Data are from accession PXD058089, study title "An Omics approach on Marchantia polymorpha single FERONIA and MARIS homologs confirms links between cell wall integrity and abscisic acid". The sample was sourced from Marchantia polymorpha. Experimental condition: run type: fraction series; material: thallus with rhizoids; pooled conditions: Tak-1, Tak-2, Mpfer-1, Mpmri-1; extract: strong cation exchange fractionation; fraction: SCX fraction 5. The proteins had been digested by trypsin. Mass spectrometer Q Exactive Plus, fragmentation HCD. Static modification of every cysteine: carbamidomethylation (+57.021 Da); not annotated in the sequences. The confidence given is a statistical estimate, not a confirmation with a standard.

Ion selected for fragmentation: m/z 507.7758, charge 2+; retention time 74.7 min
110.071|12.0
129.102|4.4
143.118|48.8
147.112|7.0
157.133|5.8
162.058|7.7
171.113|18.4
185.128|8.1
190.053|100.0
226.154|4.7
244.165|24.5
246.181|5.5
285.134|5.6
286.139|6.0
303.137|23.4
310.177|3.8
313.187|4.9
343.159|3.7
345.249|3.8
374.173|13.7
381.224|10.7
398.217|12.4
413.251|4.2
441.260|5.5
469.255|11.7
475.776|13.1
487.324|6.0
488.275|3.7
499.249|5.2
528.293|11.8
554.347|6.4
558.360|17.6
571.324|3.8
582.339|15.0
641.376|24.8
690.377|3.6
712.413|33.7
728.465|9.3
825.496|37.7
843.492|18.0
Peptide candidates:
1. [Acetyl]-M[Oxidation]LALFHPK (99%)
Modifications: acetylation on the N-terminus and oxidation on M1 | Molecular formula: C48H75N11O11S | Matched intensity: 67% | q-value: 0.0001 | Protein: DUF3700 domain-containing protein (AXG93_1593s1030, A0A176WNU6) | Species: Marchantia polymorpha | Neutral mass: 1013.537 Da | Stretches of unproven order: none
Interpreted peaks:
147.112 y1 +K
244.165 y2 +P
381.224 y3 +H
528.293 y4 +F
641.376 y5 +L
712.413 y6 +A
825.496 y7 +L
413.251 y7++
190.053 b1 +[Acetyl]-M[Oxidation]
303.137 b2 +L
374.173 b3 +A
129.102 y1-H2O
226.154 y2-H2O
310.177 b3-CH4SO
162.058 a1
475.776 parent-CH4SO++
157.133 int LA-CO
185.128 int LA
285.134 int FH
398.217 int LFH
469.255 int ALFH
110.071 immonium H